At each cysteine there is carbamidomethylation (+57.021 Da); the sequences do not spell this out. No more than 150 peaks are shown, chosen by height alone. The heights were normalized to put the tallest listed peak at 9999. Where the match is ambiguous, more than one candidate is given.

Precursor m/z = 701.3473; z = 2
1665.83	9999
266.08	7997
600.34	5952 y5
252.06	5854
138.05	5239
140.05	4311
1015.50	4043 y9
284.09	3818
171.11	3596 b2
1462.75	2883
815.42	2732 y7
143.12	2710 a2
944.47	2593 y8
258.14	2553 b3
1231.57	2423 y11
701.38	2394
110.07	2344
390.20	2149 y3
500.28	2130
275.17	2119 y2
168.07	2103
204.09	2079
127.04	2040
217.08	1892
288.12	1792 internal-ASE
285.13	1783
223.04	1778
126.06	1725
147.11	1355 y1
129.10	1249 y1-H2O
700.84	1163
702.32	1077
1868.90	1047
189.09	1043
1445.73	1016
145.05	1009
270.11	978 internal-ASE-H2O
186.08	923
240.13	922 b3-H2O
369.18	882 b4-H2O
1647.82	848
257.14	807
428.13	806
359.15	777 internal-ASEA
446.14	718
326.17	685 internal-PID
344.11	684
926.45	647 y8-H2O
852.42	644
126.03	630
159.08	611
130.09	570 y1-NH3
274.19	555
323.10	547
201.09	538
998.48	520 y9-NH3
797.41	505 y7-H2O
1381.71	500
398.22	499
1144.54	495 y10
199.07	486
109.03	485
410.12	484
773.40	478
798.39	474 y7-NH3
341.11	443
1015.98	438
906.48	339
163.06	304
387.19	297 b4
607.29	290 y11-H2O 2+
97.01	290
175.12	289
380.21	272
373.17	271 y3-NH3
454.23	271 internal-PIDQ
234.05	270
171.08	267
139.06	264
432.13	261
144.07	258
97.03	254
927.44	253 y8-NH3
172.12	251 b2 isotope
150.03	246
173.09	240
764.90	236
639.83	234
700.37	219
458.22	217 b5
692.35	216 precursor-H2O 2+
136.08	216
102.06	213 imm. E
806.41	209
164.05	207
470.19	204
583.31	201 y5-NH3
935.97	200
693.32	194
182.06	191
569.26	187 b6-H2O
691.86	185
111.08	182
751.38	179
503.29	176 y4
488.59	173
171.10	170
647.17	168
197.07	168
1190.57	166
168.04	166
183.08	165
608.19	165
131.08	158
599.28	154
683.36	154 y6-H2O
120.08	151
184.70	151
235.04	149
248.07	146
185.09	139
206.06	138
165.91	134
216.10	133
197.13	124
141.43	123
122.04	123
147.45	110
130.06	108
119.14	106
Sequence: VASEAENTPIDQK
Estimated confidence: high
Modified residues: none
Precursor error: +1.2 ppm
Cleavages seen: 10 of 12
From protein: arginine--tRNA ligase (NEMVEDRAFT_v1g207386, A7S643)
Residues: 35-47
Species: Nematostella vectensis
Observed mass: 1400.680 Da
Order taken from the database: V1-A2, N7-T8

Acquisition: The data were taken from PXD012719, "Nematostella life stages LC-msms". Organism(s): Nematostella vectensis. Peptides were produced with trypsin as the protease. Source instrument: Q Exactive. Multiply charged fragments may be listed at their singly charged m/z, since the data were charge-deconvoluted.